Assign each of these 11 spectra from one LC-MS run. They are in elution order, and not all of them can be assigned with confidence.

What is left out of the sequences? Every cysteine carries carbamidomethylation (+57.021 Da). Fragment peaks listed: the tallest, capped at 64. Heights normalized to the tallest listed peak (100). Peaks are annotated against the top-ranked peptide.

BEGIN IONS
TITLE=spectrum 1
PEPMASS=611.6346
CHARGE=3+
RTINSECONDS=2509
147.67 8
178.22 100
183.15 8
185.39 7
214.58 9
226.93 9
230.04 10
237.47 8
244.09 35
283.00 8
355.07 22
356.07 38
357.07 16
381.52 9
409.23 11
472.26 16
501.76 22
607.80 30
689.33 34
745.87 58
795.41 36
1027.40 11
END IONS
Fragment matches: 745.87 -> y11(2+), 795.41 -> y12(2+), 244.09 -> b2, 689.33 -> y10(2+), 607.80 -> y9(2+), 501.76 -> y7(2+)
Peptide call: DQVIYPDGREDQK[GG]R [fairly confident]
Explained intensity: 43%; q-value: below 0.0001; Protein: ATP-binding cassette sub-family D member 3 (ABCD3, P28288); Species: Homo sapiens

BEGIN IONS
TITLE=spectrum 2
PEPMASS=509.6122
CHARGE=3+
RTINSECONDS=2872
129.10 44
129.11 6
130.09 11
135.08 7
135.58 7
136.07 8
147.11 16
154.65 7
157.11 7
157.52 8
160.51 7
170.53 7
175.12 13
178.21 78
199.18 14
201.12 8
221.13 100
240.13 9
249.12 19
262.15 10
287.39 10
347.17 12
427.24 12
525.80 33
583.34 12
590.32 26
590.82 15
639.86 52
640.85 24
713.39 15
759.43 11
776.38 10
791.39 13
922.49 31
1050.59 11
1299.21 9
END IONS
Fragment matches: 221.13 -> a2, 639.86 -> y9(2+), 129.10 -> y1-H2O, 525.80 -> y7(2+), 922.49 -> y6, 590.32 -> y8(2+), 249.12 -> b2, 147.11 -> y1, 713.39 -> y10(2+), 759.43 -> y5, 130.09 -> y1-NH3, 1050.59 -> y7, 136.07 -> Y immonium
Peptide call: TFVEKYEK[GG]QIK [confident]
Explained intensity: 55%; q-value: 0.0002; Protein: Hsp90 co-chaperone Cdc37 (CDC37, Q16543); Species: Homo sapiens

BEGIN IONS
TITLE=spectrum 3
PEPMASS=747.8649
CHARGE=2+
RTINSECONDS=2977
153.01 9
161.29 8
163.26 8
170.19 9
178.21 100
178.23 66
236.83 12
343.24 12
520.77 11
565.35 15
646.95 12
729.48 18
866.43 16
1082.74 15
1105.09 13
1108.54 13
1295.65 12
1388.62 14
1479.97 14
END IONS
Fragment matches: 866.43 -> y8, 343.24 -> y3
Peptide call: EWAK[GG]STGYDPVK [tentative]

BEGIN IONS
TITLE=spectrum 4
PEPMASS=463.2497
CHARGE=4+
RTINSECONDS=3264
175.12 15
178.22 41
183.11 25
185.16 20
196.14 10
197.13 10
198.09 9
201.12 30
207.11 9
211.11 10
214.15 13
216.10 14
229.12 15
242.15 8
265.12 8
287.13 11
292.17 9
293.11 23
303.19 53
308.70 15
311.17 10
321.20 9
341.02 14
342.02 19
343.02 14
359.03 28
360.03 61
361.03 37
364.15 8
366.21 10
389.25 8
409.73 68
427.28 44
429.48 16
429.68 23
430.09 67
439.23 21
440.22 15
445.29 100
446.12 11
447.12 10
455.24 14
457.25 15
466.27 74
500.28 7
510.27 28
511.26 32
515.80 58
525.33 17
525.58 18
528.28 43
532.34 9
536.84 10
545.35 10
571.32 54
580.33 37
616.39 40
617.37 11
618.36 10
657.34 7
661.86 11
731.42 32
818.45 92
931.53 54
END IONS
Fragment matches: 818.45 -> y6, 466.27 -> y7(2+), 409.73 -> y6(2+), 515.80 -> y8(2+), 571.32 -> y9-H2O(2+), 931.53 -> y7, 528.28 -> b5, 616.39 -> y4, 580.33 -> y9(2+), 731.42 -> y5, 511.26 -> b5-NH3, 201.12 -> internal IS, 510.27 -> b5-H2O, 183.11 -> internal IS-H2O, 293.11 -> internal YE, 439.23 -> b4-H2O, 308.70 -> y4(2+), 175.12 -> y1, 440.22 -> b4-NH3, 229.12 -> internal EV, 216.10 -> internal SQ, 214.15 -> a2, 661.86 -> y10(2+), 287.13 -> internal SQA, 366.21 -> y5(2+), 311.17 -> b3-H2O, 545.35 -> y3, 211.11 -> internal EV-H2O, 198.09 -> internal SQ-H2O, 242.15 -> b2, 364.15 -> internal AYE, 265.12 -> internal YE-CO, 500.28 -> a5
Peptide call: QISQAYEVLSDAK[GG]KR [leaning]; alternatively QISQAYEVLSDAKK[GG]R [doubtful]
Same sequence; the site is what is uncertain.
Protein: DnaJ homolog subfamily A member 1 (DNAJA1, P31689); Species: Homo sapiens

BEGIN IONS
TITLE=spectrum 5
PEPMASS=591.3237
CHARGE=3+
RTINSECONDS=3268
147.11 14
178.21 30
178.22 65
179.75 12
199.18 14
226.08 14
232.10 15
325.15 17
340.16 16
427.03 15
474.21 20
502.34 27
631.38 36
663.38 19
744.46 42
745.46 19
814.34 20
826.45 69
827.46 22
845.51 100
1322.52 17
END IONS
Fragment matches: 845.51 -> y6, 744.46 -> y5, 631.38 -> y4, 502.34 -> y3, 147.11 -> y1
Peptide call: INQQENSLTLEK[GG]LK [fairly confident]
Explained intensity: 36%; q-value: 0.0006; Protein: Centromere protein F (CENPF, P49454); Species: Homo sapiens

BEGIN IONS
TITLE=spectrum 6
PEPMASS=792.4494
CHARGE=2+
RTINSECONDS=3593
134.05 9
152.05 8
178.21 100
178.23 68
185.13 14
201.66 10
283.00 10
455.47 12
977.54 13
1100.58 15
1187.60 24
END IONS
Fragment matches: 1187.60 -> y9, 1100.58 -> y8, 185.13 -> b2
Peptide call: LAVLSSSLTHWK[GG]K [fairly confident]
Explained intensity: 18%; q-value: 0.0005; Protein: Ragulator complex protein LAMTOR1 (LAMTOR1, Q6IAA8); Species: Homo sapiens

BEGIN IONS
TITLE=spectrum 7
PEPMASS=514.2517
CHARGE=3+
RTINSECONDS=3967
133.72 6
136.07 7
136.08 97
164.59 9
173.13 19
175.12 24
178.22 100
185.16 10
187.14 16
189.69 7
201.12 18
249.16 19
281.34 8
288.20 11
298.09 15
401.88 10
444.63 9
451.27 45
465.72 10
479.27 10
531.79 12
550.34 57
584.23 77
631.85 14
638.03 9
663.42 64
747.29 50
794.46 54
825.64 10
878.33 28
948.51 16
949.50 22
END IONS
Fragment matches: 136.08 -> Y immonium, 584.23 -> b5, 663.42 -> y5, 550.34 -> y4, 794.46 -> y6, 747.29 -> b6, 451.27 -> y3, 878.33 -> b7, 175.12 -> y1, 298.09 -> b2, 288.20 -> y2, 479.27 -> y7(2+)
Peptide call: HCTNAYMLVYIR [confident]
Explained intensity: 62%; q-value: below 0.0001; Protein: Ubiquitin carboxyl-terminal hydrolase 7 (USP7, Q93009); Species: Homo sapiens

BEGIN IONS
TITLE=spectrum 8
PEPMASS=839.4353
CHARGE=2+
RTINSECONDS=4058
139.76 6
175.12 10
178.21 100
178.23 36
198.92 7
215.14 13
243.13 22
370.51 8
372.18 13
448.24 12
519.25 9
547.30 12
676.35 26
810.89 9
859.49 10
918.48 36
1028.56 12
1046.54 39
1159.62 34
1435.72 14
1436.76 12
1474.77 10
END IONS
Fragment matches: 1046.54 -> y7, 918.48 -> y6, 1159.62 -> y8, 676.35 -> y5, 243.13 -> b2, 1435.72 -> y10, 215.14 -> a2, 372.18 -> b3, 547.30 -> y4, 448.24 -> y3, 175.12 -> y1, 519.25 -> b4
Peptide call: LEEFLQK[GG]EVCLR [confident]
Explained intensity: 53%; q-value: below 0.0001; Protein: NEDD4-binding protein 1 (N4BP1, O75113); Species: Homo sapiens

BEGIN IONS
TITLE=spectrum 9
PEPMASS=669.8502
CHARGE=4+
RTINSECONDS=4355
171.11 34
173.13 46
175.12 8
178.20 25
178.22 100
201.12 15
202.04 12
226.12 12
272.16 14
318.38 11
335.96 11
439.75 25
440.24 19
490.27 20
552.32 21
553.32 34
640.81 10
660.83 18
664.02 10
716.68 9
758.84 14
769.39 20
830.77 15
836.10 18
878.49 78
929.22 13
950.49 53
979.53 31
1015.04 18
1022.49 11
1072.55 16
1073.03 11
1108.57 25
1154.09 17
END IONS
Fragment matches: 878.49 -> y7, 950.49 -> y15(2+), 173.13 -> internal VT-CO, 553.32 -> y4, 171.11 -> b2, 979.53 -> y8, 1108.57 -> y9, 439.75 -> y7(2+), 490.27 -> y8(2+), 769.39 -> y18(3+), 440.24 -> y3, 836.10 -> y20(3+), 201.12 -> internal VT, 272.16 -> b3, 175.12 -> y1
Peptide call: AVTVYDKPASFFK[GG]ETPLDLQHR [fairly confident]
Explained intensity: 55%; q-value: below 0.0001; Protein: Chitobiosyldiphosphodolichol beta-mannosyltransferase (ALG1, Q9BT22); Species: Homo sapiens

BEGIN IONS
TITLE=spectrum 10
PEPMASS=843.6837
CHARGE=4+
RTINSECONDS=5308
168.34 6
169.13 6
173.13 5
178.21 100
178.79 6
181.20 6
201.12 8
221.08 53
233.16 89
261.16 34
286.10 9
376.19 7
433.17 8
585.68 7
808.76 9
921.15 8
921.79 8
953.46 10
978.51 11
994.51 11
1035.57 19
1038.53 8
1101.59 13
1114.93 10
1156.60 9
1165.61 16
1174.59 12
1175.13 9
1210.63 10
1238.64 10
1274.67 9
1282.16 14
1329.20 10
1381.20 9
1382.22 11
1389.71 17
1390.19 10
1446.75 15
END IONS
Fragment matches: 233.16 -> a2, 221.08 -> y2, 261.16 -> b2, 953.46 -> y16-H2O(2+), 1210.63 -> y20(2+), 376.19 -> b3
Peptide call: FIDTSQFILNRLEQTQK[GG]SKPVFSESLSD [doubtful]; alternatively FIDTSQFILNRLEQTQKSK[GG]PVFSESLSD [doubtful]
Same sequence; the site is what is uncertain.

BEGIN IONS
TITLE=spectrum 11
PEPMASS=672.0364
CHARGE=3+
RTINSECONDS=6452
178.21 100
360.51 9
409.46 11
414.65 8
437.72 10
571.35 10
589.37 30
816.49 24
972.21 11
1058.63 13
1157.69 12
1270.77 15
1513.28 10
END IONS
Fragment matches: 589.37 -> y5, 816.49 -> y7, 1270.77 -> y10, 1058.63 -> y8, 1157.69 -> y9, 571.35 -> y5-H2O
Peptide call: DQSGVQELVK[GG]QVLSTLR [fairly confident]
Explained intensity: 40%; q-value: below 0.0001; Protein: Armadillo repeat-containing protein 6 (ARMC6, Q6NXE6); Species: Homo sapiens

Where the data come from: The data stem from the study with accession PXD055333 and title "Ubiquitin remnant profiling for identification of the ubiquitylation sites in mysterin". Organism of origin: Homo sapiens. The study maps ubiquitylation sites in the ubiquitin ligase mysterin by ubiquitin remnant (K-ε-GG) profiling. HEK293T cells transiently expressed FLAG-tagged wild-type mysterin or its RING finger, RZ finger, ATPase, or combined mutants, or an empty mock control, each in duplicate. HEK293T lysates trypsin-digested; K-ε-GG ubiquitin remnant peptides enriched (PTMScan kit); EASY-nLC 1200 C18 120-min gradient; Orbitrap Fusion Lumos DDA, HCD 30%. Sample conditions: strain: HEK293T; material: cells; genotype: mysterin ATPase mutant (K2426A/K2775A) overexpression; extract: K-ε-GG ubiquitin remnant peptide enrichment. Protein digestion was performed with trypsin. For these measurements the instrument was Orbitrap Fusion Lumos and fragmentation was done by HCD.